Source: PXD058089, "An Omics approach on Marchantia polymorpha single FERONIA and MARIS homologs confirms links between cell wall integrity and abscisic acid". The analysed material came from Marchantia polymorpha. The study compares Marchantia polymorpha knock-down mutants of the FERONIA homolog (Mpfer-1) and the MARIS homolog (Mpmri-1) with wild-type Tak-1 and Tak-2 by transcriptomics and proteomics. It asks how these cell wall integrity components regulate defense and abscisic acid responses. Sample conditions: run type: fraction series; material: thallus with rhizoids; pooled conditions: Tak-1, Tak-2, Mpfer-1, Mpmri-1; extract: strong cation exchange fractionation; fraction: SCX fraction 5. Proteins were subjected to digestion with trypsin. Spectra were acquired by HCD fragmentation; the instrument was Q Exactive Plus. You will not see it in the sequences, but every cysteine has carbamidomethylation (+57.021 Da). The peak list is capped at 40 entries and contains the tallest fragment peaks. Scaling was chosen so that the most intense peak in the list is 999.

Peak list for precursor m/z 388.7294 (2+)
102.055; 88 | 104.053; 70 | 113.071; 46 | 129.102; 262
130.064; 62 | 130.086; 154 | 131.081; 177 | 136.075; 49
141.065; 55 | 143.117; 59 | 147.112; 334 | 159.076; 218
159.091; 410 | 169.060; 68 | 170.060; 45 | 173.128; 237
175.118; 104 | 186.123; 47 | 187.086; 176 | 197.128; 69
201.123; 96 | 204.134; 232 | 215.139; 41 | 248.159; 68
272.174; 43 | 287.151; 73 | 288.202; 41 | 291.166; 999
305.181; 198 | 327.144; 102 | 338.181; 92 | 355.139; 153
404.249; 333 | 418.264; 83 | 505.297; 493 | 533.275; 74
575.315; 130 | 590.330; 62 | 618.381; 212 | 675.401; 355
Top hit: TGISLGTK [99%]
Chemical formula: C33H61N9O12
Explained intensity: 41%
Cleavages seen: 7 of 7
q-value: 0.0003
Marked peaks:
102.055; 88 = unknown | 104.053; 70 = unknown | 113.071; 46 = unknown | 129.102; 262 = y1-H2O
130.064; 62 = unknown | 130.086; 154 = y1-NH3 | 131.081; 177 = a2 | 136.075; 49 = unknown
141.065; 55 = b2-H2O | 143.117; 59 = unknown | 147.112; 334 = y1 | 159.076; 218 = b2
159.091; 410 = unknown | 169.060; 68 = unknown | 170.060; 45 = unknown | 173.128; 237 = unknown
175.118; 104 = unknown | 186.123; 47 = unknown | 187.086; 176 = unknown | 197.128; 69 = unknown
201.123; 96 = y4-NH3++ | 204.134; 232 = unknown | 215.139; 41 = unknown | 248.159; 68 = y2
272.174; 43 = unknown | 287.151; 73 = unknown | 288.202; 41 = unknown | 291.166; 999 = unknown
305.181; 198 = y3 | 327.144; 102 = unknown | 338.181; 92 = unknown | 355.139; 153 = unknown
404.249; 333 = unknown | 418.264; 83 = y4 | 505.297; 493 = y5 | 533.275; 74 = unknown
575.315; 130 = unknown | 590.330; 62 = unknown | 618.381; 212 = y6 | 675.401; 355 = y7